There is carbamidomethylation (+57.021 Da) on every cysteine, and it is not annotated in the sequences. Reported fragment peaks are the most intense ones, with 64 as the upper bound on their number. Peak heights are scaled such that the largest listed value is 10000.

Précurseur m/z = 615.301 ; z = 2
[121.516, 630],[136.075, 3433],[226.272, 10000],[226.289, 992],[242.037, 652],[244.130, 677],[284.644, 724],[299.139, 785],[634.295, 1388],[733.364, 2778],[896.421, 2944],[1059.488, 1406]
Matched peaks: 634.295 y5, 733.364 y6 +V, 896.421 y7 +Y, 1059.488 y8 +Y, 136.075 imm. Y
Leading candidate: VAYYVCDAIR - fairly confident
Mods: only the fixed ones; Chemical formula: C55H84N14O16S; Taxon: Chlamydomonas reinhardtii; Neutral mass: 1228.587 Da; Residues the ladder does not order: V1-A2, C6-R10

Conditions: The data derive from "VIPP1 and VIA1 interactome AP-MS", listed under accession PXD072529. Species in the dataset: Synechocystis sp. PCC 6803 and Chlamydomonas reinhardtii. Recorded for this sample: extract: co-immunoprecipitation eluate, in-gel trypsin digest. Digestion enzyme: trypsin. Peptides were fragmented with HCD.